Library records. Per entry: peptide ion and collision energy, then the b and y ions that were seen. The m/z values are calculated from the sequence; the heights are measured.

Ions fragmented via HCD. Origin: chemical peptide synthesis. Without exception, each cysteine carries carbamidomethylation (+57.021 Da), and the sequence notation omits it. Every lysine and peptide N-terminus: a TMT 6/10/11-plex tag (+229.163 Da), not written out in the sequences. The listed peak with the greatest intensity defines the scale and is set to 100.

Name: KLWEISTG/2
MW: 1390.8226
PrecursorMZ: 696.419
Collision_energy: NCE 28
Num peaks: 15
177.087 7 y2
264.119 6 y3
377.203 2 y4
506.246 1 y5
508.321 89 b4^2
564.863 100 b5^2
587.428 7 b1
608.379 92 b6^2
658.903 47 b7^2
692.325 1 y6
700.512 5 b2
886.591 3 b3
1015.634 8 b4
1128.718 5 b5
1215.750 2 b6

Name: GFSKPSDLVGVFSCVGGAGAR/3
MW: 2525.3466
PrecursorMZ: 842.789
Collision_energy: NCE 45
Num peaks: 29
175.119 48 y1
246.156 5 y2
287.192 27 b1
303.178 6 y3
374.215 4 y4
431.236 7 y5
434.260 20 b2
439.779 14 b4^2
488.258 17 y6
521.292 20 b3
531.821 5 b6^2
587.326 11 y7
589.335 100 b7^2
645.877 15 b8^2
695.411 11 b9^2
723.922 13 b10^2
747.357 6 y8
773.456 5 b11^2
834.389 10 y9
878.550 6 b4
981.457 9 y10
1080.526 3 y11
1137.547 10 y12
1177.662 4 b7
1236.615 6 y13
1290.746 4 b8
1349.699 7 y14
1464.726 3 y15
1648.811 2 y17

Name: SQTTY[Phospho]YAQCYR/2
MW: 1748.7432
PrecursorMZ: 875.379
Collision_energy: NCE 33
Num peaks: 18
175.119 100 y1
317.202 93 b1
338.182 41 y2
445.261 78 b2
498.213 60 y3
546.308 39 b3
626.271 43 y4
647.356 34 b4
697.309 35 y5
860.372 32 y6
890.386 50 b5
1053.449 47 b6
1103.402 20 y7
1124.486 54 b7
1204.449 34 y8
1252.545 54 b8
1305.497 51 y9
1575.639 32 b10

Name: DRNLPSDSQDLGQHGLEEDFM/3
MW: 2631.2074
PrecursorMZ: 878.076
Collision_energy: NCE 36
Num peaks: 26
150.058 10 y1
251.153 3 b2^2
297.127 10 y2
308.174 10 b3^2
345.197 7 b1
364.716 4 b4^2
413.243 3 b5^2
456.759 3 b6^2
501.298 3 b2
514.272 76 b7^2
557.788 4 b8^2
615.341 3 b3
621.817 9 b9^2
679.331 100 b10^2
728.425 8 b4
735.873 18 b11^2
764.384 32 b12^2
828.413 69 b13^2
896.942 6 b14^2
925.453 6 b15^2
977.403 3 y8
981.995 3 b16^2
1027.537 10 b7
1168.551 4 b19^2
1357.655 5 b10
1527.760 2 b12

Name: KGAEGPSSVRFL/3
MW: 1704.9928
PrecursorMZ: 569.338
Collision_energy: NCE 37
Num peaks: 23
132.102 8 y1
279.170 22 y2
294.218 15 b1^2
322.728 19 b2^2
358.247 32 b3^2
403.232 8 y7^2
422.768 94 b4^2
435.271 7 y3
451.279 58 b5^2
499.805 8 b6^2
543.321 51 b7^2
586.837 100 b8^2
587.428 5 b1
621.372 11 y5
636.372 35 b9^2
708.404 14 y6
715.487 4 b3
805.457 23 y7
862.478 55 y8
901.551 5 b5
991.521 9 y9
1062.558 4 y10
1119.579 20 y11